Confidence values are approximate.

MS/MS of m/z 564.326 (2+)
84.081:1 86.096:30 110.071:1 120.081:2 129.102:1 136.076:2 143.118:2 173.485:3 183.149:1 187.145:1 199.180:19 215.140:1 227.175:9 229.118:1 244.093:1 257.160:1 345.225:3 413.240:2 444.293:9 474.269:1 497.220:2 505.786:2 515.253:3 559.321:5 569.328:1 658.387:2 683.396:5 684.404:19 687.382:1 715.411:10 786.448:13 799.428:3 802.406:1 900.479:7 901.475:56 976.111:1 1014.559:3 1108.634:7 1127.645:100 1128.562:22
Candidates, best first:
- LIDAGVDGLRV, probability 0.99
Mods: none
Monoisotopic mass: 1126.6346 Da
Matched intensity: 74%
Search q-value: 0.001
Protein match: Inosine-5'-monophosphate dehydrogenase 1 (IMPDH1, P20839)
Precursor neutral mass: 1126.637 Da
Identified fragments: [(86.096, "imm(L/I)"), (199.180, "a2"), (227.175, "b2"), (229.118, "internal ID"), (244.093, "internal DAG"), (257.160, "y2-NH3"), (413.240, "b4"), (444.293, "y4"), (505.786, "b10²⁺"), (559.321, "y5"), (569.328, "b6"), (658.387, "y6"), (715.411, "y7"), (786.448, "y8"), (901.475, "y9"), (1014.559, "y10"), (1127.645, "p")]

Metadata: Derived from Homo sapiens. Sample conditions: run type: fraction series; strain: SK-N-MC expressing HLA-A*02:01; material: cells; health: Ewing sarcoma; treatment: untreated; extract: HLA class I peptides (bb7.2 immunoprecipitation); fraction: 3. There was no protease digestion in this experiment. Data acquired on Orbitrap Fusion.